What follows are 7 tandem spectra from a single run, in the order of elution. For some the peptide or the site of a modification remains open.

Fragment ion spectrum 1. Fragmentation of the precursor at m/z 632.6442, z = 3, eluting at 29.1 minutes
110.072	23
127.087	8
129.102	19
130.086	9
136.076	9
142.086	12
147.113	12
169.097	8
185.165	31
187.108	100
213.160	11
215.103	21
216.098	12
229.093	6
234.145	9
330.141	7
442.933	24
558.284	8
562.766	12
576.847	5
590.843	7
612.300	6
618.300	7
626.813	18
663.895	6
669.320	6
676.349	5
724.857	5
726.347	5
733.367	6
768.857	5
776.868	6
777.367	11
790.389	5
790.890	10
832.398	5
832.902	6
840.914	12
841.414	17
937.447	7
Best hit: DVTNNVHYENYRSRK selected as M+1
Est. probability: 99%
Modified residues: none | Share of listed intensity explained: 64% | Cleavages seen: 7 of 14
Fragment assignments:
110.072	23	H immonium
127.087	8	n/a
129.102	19	y1-H2O
130.086	9	y1-NH3
136.076	9	Y immonium
142.086	12	n/a
147.113	12	y1
169.097	8	n/a
185.165	31	n/a
187.108	100	a2
213.160	11	n/a
215.103	21	b2
216.098	12	internal-TN
229.093	6	internal-NN
234.145	9	n/a
330.141	7	internal-TNN
442.933	24	n/a
558.284	8	y8^2
562.766	12	n/a
576.847	5	n/a
590.843	7	n/a
612.300	6	n/a
618.300	7	y9-NH3^2
626.813	18	y9^2
663.895	6	n/a
669.320	6	n/a
676.349	5	y10^2
724.857	5	y11-NH3^2
726.347	5	n/a
733.367	6	y11^2
768.857	5	n/a
776.868	6	n/a
777.367	11	n/a
790.389	5	y12^2
790.890	10	y12^2 iso1
832.398	5	y13-NH3^2
832.902	6	y13-NH3^2 iso1
840.914	12	y13^2
841.414	17	y13^2 iso1
937.447	7	n/a

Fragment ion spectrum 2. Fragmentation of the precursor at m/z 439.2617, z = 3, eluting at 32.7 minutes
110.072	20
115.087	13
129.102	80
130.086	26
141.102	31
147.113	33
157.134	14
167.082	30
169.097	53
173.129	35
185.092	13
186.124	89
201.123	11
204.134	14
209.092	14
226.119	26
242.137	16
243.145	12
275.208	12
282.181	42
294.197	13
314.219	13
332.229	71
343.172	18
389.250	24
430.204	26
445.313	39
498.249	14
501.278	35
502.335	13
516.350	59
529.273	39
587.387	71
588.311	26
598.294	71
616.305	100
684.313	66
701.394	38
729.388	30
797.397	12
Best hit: ERSGVSLAALK[+57.0215]K
Est. probability: 75%
Fragment assignments:
110.072	20	n/a
115.087	13	n/a
129.102	80	y1-H2O
130.086	26	y1-NH3
141.102	31	n/a
147.113	33	y1
157.134	14	n/a
167.082	30	n/a
169.097	53	n/a
173.129	35	internal-SL-CO
185.092	13	n/a
186.124	89	n/a
201.123	11	internal-SL
204.134	14	n/a
209.092	14	n/a
226.119	26	n/a
242.137	16	n/a
243.145	12	n/a
275.208	12	n/a
282.181	42	n/a
294.197	13	y5^2
314.219	13	y2-H2O
332.229	71	y2
343.172	18	n/a
389.250	24	n/a
430.204	26	b4
445.313	39	y3
498.249	14	n/a
501.278	35	a5
502.335	13	n/a
516.350	59	y4
529.273	39	b5
587.387	71	y5
588.311	26	a6
598.294	71	b6-H2O
616.305	100	b6
684.313	66	n/a
701.394	38	a7
729.388	30	b7
797.397	12	n/a

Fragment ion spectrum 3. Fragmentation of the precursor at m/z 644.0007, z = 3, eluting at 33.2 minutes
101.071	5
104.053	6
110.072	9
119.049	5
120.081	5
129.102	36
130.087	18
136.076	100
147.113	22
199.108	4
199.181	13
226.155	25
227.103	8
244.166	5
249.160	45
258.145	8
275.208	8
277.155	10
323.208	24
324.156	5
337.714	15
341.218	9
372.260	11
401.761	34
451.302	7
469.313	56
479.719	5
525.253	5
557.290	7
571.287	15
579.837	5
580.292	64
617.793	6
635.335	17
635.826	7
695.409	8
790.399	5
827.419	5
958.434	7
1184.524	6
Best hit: YLYGRHMQANPEPPKK selected as M+1
Est. probability: 99%
Modified residues: none | Share of listed intensity explained: 67% | Cleavages seen: 8 of 15
Fragment assignments:
101.071	5	Q immonium
104.053	6	M immonium
110.072	9	H immonium
119.049	5	n/a
120.081	5	n/a
129.102	36	y1-H2O
130.087	18	y1-NH3
136.076	100	Y immonium
147.113	22	y1
199.108	4	internal-PE-CO
199.181	13	n/a
226.155	25	internal-PK
227.103	8	internal-PE
244.166	5	n/a
249.160	45	a2
258.145	8	n/a
275.208	8	y2
277.155	10	b2
323.208	24	internal-PPK
324.156	5	internal-PEP
337.714	15	n/a
341.218	9	n/a
372.260	11	y3
401.761	34	n/a
451.302	7	y4-H2O
469.313	56	y4
479.719	5	n/a
525.253	5	b8^2
557.290	7	n/a
571.287	15	n/a
579.837	5	n/a
580.292	64	n/a
617.793	6	b10^2
635.335	17	b5-H2O
635.826	7	n/a
695.409	8	y6
790.399	5	b6
827.419	5	n/a
958.434	7	n/a
1184.524	6	n/a

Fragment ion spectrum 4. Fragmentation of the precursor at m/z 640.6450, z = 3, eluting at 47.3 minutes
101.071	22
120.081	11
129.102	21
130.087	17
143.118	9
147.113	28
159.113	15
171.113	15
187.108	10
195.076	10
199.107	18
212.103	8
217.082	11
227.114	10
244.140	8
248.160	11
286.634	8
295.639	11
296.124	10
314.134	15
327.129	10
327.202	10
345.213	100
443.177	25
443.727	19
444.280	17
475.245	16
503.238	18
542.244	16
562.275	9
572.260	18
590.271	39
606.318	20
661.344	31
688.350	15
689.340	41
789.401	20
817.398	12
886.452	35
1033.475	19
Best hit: SRC[+57.0215]VSVQTDPTDEVPTK selected as M+1
Est. probability: 99%
Modified residues: carbamidomethylation on C3 | Share of listed intensity explained: 91% | Cleavages seen: 12 of 16
Fragment assignments:
101.071	22	Q immonium
120.081	11	n/a
129.102	21	y1-H2O
130.087	17	y1-NH3
143.118	9	n/a
147.113	28	y1
159.113	15	internal-VS-CO
171.113	15	internal-PT-CO
187.108	10	internal-VS
195.076	10	n/a
199.107	18	internal-PT
212.103	8	n/a
217.082	11	internal-TD
227.114	10	b2-NH3
244.140	8	b2
248.160	11	y2
286.634	8	b5-H2O^2
295.639	11	b5^2
296.124	10	internal-TDP-H2O
314.134	15	internal-TDP
327.129	10	n/a
327.202	10	y3-H2O
345.213	100	y3
443.177	25	internal-PTDE
443.727	19	y8^2
444.280	17	y4
475.245	16	a4
503.238	18	b4
542.244	16	internal-PTDEV
562.275	9	a5
572.260	18	b5-H2O
590.271	39	b5
606.318	20	n/a
661.344	31	a6
688.350	15	y6
689.340	41	b6
789.401	20	y7
817.398	12	b7
886.452	35	y8
1033.475	19	b9

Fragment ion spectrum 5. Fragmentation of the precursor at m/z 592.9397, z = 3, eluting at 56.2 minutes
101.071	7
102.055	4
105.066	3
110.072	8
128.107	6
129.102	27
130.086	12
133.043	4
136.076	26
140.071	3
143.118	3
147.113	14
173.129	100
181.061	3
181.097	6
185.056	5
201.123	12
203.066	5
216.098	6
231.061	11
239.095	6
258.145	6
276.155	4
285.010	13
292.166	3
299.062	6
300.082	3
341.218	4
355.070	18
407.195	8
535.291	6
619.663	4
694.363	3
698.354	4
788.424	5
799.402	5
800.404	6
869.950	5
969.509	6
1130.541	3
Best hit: SLDDSQC[+57.0215]GITYKMEK selected as M+2
Est. probability: 99%
Modified residues: carbamidomethylation on C7 | Share of listed intensity explained: 73% | Cleavages seen: 8 of 14
Fragment assignments:
101.071	7	Q immonium
102.055	4	E immonium
105.066	3	n/a
110.072	8	n/a
128.107	6	n/a
129.102	27	y1-H2O
130.086	12	y1-NH3
133.043	4	C(cam) immonium
136.076	26	Y immonium
140.071	3	n/a
143.118	3	n/a
147.113	14	y1
173.129	100	a2
181.061	3	n/a
181.097	6	n/a
185.056	5	internal-DS-H2O
201.123	12	b2
203.066	5	internal-DS
216.098	6	internal-SQ
231.061	11	internal-DD
239.095	6	n/a
258.145	6	y2-H2O
276.155	4	y2
285.010	13	n/a
292.166	3	internal-YK
299.062	6	n/a
300.082	3	n/a
341.218	4	n/a
355.070	18	n/a
407.195	8	y3
535.291	6	y4
619.663	4	n/a
694.363	3	n/a
698.354	4	y5
788.424	5	n/a
799.402	5	y6
800.404	6	y6 iso1
869.950	5	n/a
969.509	6	y8
1130.541	3	n/a

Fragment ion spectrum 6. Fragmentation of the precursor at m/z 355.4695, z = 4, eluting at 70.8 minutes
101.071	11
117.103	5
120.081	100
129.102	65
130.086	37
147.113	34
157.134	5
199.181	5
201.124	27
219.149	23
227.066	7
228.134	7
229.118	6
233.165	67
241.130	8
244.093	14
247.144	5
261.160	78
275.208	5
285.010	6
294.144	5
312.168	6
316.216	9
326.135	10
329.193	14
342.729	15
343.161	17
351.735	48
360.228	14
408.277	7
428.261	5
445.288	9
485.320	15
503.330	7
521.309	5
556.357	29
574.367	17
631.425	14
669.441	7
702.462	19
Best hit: LFVQDLATRVKK selected as M+1
Est. probability: 99%
Modified residues: none | Share of listed intensity explained: 84% | Cleavages seen: 7 of 11
Fragment assignments:
101.071	11	Q immonium
117.103	5	n/a
120.081	100	F immonium
129.102	65	y1-H2O
130.086	37	y1-NH3
147.113	34	y1
157.134	5	n/a
199.181	5	n/a
201.124	27	internal-DL-CO
219.149	23	internal-FV-CO
227.066	7	n/a
228.134	7	internal-VQ
229.118	6	internal-DL
233.165	67	a2
241.130	8	n/a
244.093	14	internal-QD
247.144	5	internal-FV
261.160	78	b2
275.208	5	y2
285.010	6	n/a
294.144	5	n/a
312.168	6	n/a
316.216	9	y5^2
326.135	10	n/a
329.193	14	internal-ATR
342.729	15	y6-H2O^2
343.161	17	internal-VQD
351.735	48	y6^2
360.228	14	b3
408.277	7	y7^2
428.261	5	internal-ATRV
445.288	9	n/a
485.320	15	internal-TRVK
503.330	7	n/a
521.309	5	y9-NH3^2
556.357	29	n/a
574.367	17	n/a
631.425	14	y5
669.441	7	n/a
702.462	19	y6

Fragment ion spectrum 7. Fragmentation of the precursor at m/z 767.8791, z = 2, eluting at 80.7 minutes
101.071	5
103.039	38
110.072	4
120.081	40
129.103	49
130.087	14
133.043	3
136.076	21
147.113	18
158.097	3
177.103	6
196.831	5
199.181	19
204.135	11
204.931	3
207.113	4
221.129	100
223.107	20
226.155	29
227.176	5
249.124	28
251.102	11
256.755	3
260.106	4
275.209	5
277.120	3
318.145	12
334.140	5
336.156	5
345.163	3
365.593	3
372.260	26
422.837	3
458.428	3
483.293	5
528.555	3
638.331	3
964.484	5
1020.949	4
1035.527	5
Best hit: TFSYAGFEMQPKK selected as M+1
Est. probability: 99%
Modified residues: none | Share of listed intensity explained: 77% | Cleavages seen: 7 of 12
Fragment assignments:
101.071	5	Q immonium
103.039	38	n/a
110.072	4	n/a
120.081	40	F immonium
129.103	49	y1-H2O
130.087	14	y1-NH3
133.043	3	n/a
136.076	21	Y immonium
147.113	18	y1
158.097	3	n/a
177.103	6	n/a
196.831	5	n/a
199.181	19	n/a
204.135	11	n/a
204.931	3	n/a
207.113	4	n/a
221.129	100	a2
223.107	20	internal-SY-CO
226.155	29	internal-PK
227.176	5	n/a
249.124	28	b2
251.102	11	internal-SY
256.755	3	n/a
260.106	4	internal-MQ
275.209	5	y2
277.120	3	internal-FE
318.145	12	b3-H2O
334.140	5	internal-GFE
336.156	5	b3
345.163	3	n/a
365.593	3	n/a
372.260	26	y3
422.837	3	n/a
458.428	3	n/a
483.293	5	y4-NH3
528.555	3	n/a
638.331	3	n/a
964.484	5	y8
1020.949	4	n/a
1035.527	5	y9

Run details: The specimen is from Mus musculus. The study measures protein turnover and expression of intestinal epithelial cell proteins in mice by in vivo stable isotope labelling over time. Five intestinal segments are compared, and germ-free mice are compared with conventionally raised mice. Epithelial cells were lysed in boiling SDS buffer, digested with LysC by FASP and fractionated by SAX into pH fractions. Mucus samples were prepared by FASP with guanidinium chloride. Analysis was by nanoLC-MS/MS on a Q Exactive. Conditions of this sample: fraction: SAX fraction pH 11. Which fragmentation method? HCD.